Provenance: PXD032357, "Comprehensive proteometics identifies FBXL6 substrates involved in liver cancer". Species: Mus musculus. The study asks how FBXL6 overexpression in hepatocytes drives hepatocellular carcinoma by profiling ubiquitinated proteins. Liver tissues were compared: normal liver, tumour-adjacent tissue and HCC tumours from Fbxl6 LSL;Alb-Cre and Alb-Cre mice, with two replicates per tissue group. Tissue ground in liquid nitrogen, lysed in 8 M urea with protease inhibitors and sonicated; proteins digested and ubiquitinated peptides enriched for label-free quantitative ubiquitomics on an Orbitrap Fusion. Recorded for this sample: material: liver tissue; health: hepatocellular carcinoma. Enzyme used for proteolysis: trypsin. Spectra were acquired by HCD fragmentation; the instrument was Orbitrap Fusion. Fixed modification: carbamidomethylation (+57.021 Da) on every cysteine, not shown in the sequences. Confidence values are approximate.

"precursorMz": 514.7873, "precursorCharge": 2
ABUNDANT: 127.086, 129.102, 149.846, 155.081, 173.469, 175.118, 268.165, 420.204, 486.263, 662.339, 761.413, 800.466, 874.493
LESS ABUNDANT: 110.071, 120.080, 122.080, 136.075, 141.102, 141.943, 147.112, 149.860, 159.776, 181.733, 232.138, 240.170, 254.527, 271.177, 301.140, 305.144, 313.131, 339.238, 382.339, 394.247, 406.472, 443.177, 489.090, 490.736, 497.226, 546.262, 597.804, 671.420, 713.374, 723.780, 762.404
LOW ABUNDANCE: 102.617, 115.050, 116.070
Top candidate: GPLVK(gg)MGGR
Est. probability: 0.99
Mods: a diglycine remnant of ubiquitin on K5; Calculated mass: 1027.5597 Da; Precursor mass error: +0.4 ppm; Cleavages seen: 6 of 8; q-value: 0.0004; Protein match: Pleckstrin homology like domain, family B, member 3 (Phldb3, E9QAF4); Residues: 545-553; Taxon: Mus musculus; Neutral mass: 1027.560 Da; Residues the ladder does not order: G1-P2, M6-G7
Interpreted peaks:
662.339	y5
761.413	y6
874.493	y7
155.081	b2
268.165	b3
127.086	a2
420.204	y4
175.118	y1
240.170	a3
232.138	y2
115.050	internal GG